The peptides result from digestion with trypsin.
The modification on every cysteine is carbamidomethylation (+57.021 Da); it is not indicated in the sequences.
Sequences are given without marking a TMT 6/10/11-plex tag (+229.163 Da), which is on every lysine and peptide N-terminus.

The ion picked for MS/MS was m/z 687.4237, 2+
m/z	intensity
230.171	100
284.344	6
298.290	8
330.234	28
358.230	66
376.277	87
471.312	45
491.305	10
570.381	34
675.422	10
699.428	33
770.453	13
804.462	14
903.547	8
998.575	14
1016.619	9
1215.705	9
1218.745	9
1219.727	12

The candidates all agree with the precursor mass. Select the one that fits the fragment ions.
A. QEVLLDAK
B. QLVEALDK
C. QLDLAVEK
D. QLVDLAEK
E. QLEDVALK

Choice B, QLVEALDK.

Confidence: 99%
Interpreted peaks:
230.171 → cleaved tag
330.234 → a1
358.230 → b1
376.277 → y1
471.312 → b2
491.305 → y2
570.381 → b3
675.422 → y4
699.428 → b4
770.453 → b5
804.462 → y5
903.547 → y6
998.575 → b7
1016.619 → y7